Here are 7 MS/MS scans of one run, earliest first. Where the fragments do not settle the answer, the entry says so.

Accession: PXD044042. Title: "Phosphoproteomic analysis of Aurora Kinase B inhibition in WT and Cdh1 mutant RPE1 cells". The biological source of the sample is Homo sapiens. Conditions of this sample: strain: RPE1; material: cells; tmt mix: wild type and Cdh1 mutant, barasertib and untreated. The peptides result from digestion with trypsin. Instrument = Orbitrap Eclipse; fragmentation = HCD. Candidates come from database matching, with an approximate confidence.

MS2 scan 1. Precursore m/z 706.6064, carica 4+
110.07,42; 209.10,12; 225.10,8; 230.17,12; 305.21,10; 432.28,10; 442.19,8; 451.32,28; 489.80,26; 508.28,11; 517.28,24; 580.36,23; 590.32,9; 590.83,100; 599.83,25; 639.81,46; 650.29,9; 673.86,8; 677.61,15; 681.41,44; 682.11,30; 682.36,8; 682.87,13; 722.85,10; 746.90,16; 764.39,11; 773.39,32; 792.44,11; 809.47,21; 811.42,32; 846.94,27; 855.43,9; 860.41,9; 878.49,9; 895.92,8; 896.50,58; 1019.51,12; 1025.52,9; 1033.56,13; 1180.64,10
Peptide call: [TMTpro]-K[TMTpro]GS[Phospho]DSDPSQEAHSQTEK[TMTpro]
Estimated probability: 0.99
Mass error: +2.1 ppm
Assignments: y1 (451.32), y2 (580.36), y3 (681.41), y4 (809.47), y5 (896.50), y6 (1033.56), y6++ (517.28), y11++ (773.39), b6++ (639.81), b10++ (860.41), b11++ (895.92), y4-NH3 (792.44), y5-H2O (878.49), y6-H2O++ (508.28), y11-H2O++ (764.39), b3-H3PO4++ (432.28), b4-H3PO4++ (489.80), b6-H3PO4 (1180.64), b6-H3PO4++ (590.83), b8-H3PO4++ (682.87), b8-H2O++ (722.85), b9-H3PO4++ (746.90), b10-H3PO4++ (811.42), b11-H3PO4++ (846.94), parent-H3PO4++++ (682.11), int AH (209.10), int HS (225.10), int PSQE (442.19), int PSQEAH (650.29), Imm-H (110.07), whole tag (305.21), parent-H3PO4++++ isotope (682.36)

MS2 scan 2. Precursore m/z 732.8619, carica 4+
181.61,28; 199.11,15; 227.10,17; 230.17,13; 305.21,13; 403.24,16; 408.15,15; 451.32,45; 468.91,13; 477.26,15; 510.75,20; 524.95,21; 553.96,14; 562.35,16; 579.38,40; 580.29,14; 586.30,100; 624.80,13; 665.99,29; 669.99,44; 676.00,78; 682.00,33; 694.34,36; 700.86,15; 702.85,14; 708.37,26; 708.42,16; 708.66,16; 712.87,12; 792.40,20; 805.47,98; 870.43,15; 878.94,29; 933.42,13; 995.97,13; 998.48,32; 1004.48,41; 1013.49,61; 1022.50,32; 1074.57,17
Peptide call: [TMTpro]-GDREEEVERPVSS[Phospho]PGDPEQK[TMTpro]
Estimated probability: 0.70
Not ruled out: [TMTpro]-GDREEEVERPVS[Phospho]SPGDPEQK[TMTpro] (0.15)
Positional isomers that this scan does not fully resolve.
Assignments (first sequence): y1 (451.32), y2 (579.38), y3 (708.42), y4 (805.47), y4++ (403.24), y7 (1074.57), b2 (477.26), b6++ (510.75), b8++ (624.80), b9++ (702.85), b9+++ (468.91), b16+++ (708.66), y2-NH3 (562.35), b9-NH3++ (694.34), b11-NH3++ (792.40), b13-H3PO4++ (878.94), b16-H3PO4++ (1013.49), parent-H3PO4++++ (708.37), int PE-CO (199.11), int PE (227.10), whole tag (305.21)

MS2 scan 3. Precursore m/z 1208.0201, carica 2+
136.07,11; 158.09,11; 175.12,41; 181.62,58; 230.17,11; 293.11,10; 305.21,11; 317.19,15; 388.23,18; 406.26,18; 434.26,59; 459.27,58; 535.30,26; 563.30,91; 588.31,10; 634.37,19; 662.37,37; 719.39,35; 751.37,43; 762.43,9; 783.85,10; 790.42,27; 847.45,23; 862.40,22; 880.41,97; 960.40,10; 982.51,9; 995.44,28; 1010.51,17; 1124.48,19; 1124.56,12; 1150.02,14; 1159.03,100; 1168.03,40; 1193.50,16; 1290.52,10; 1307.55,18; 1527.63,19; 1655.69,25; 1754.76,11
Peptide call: [TMTpro]-EEVGAGYNS[Phospho]EDEYEAAAAR
Estimated probability: 0.99
Mass error: +0.9 ppm
Assignments: y1 (175.12), y3 (317.19), y4 (388.23), y5 (459.27), y6 (588.31), y7 (751.37), y8 (880.41), y9 (995.44), y10 (1124.48), b1 (434.26), b2 (563.30), b3 (662.37), b4 (719.39), b5 (790.42), b6 (847.45), b7 (1010.51), b8 (1124.56), y1-NH3 (158.09), y8-H2O (862.40), y11-H3PO4 (1193.50), y12-H3PO4 (1307.55), y14-H3PO4 (1527.63), y16-H3PO4 (1655.69), y17-H3PO4 (1754.76), a1 (406.26), a2 (535.30), a3 (634.37), a5 (762.43), a7 (982.51), parent-H3PO4++ (1159.03), int EY (293.11), Imm-Y (136.07), whole tag (305.21)

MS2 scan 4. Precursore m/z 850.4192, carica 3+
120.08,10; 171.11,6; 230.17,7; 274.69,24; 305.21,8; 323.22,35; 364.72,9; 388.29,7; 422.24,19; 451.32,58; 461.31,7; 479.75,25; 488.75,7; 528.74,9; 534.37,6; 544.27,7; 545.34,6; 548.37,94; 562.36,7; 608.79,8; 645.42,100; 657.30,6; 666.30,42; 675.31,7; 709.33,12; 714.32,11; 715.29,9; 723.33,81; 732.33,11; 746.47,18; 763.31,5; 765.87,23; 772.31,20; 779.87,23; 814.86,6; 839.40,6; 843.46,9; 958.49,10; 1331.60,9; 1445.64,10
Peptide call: [TMTpro]-LRDGDSTSTLEEHS[Phospho]EGK[TMTpro]
Estimated probability: 0.55
Not ruled out: none of these (0.45)
Assignments: y1 (451.32), b4-H2O++ (364.72), b5-H2O (843.46), b5-H2O++ (422.24), whole tag (305.21)

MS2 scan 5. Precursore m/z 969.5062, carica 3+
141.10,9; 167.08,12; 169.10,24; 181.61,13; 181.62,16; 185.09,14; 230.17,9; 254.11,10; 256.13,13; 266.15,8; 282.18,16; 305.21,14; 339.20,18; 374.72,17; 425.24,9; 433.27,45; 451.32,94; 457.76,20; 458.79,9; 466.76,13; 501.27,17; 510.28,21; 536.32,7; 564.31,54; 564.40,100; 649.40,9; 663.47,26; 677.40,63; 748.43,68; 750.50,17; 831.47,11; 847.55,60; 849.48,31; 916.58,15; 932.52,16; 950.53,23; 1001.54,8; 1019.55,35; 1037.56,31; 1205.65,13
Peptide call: [TMTpro]-QMLATTSPALMNGSGQS[Phospho]PSVLK[TMTpro]
Estimated probability: 0.98
Mass error: +1.0 ppm
Assignments: y1 (451.32), y2 (564.40), y3 (663.47), y4 (750.50), y5 (847.55), b1 (433.27), b2 (564.31), b3 (677.40), b4 (748.43), b5 (849.48), b6 (950.53), b7 (1037.56), b9 (1205.65), y6-H3PO4 (916.58), y6-H3PO4++ (458.79), b5-H2O (831.47), b6-H2O (932.52), b7-H2O (1019.55), a2 (536.32), a3 (649.40), int PA-CO (141.10), int SP-H2O (167.08), int PA (169.10), int SP (185.09), int SPA (256.13), int PAL (282.18), whole tag (305.21)

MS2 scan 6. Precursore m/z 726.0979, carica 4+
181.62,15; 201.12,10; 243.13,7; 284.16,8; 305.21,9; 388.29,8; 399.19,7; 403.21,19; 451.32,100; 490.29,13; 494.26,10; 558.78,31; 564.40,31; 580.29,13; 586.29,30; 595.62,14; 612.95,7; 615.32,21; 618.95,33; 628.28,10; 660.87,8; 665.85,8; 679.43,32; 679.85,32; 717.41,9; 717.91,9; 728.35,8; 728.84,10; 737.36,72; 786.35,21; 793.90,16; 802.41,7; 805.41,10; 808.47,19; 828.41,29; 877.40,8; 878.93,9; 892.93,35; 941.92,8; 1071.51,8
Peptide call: [TMTpro]-RNDDIS[Phospho]ELEDLS[Phospho]ELEDLK[TMTpro]
Estimated probability: 0.99
Mass error: +1.2 ppm
Assignments: y1 (451.32), y2 (564.40), y3 (679.43), y4 (808.47), y8++ (665.85), b4 (805.41), b4++ (403.21), b9++ (728.84), b10++ (786.35), b6-H3PO4++ (494.26), b7-H3PO4++ (558.78), b8-H3PO4++ (615.32), b9-H3PO4++ (679.85), b10-H3PO4++ (737.36), b11-H3PO4++ (793.90), b12-H3PO4++ (877.40), b13-H3PO4++ (941.92), int EL (243.13), whole tag (305.21)

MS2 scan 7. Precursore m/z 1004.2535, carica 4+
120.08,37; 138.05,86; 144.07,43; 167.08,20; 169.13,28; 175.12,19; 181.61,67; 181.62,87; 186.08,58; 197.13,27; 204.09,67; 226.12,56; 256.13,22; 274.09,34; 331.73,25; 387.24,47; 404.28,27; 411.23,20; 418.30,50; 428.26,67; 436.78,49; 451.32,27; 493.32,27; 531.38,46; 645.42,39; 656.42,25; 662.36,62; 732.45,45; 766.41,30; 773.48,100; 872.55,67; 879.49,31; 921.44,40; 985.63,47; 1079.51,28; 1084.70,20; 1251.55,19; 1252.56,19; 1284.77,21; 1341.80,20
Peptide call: [TMTpro]-LLNQVLVNLPTS[Phospho]ISQQTIAETDGDSAGSDSFPVGR
Estimated probability: 0.25
Not ruled out: [TMTpro]-LLNQVLVNLPTSIS[Phospho]QQTIAETDGDSAGSDSFPVGR (0.20); [TMTpro]-LLNQVLVNLPT[Phospho]SISQQTIAETDGDSAGSDSFPVGR (0.15); [TMTpro]-LLNQVLVNLPTSISQQTIAET[Phospho]DGDSAGSDSFPVGR (0.15); none of these (0.25)
Positional isomers that this scan does not fully resolve.
Assignments (first sequence): y1 (175.12), y4 (428.26), y6 (662.36), y9 (921.44), y11 (1079.51), y13 (1251.55), b1 (418.30), b2 (531.38), b3 (645.42), b4 (773.48), b5 (872.55), b6 (985.63), b7 (1084.70), y4-NH3 (411.23), int PV-CO (169.13), int PV (197.13), Imm-F (120.08), y13 isotope (1252.56)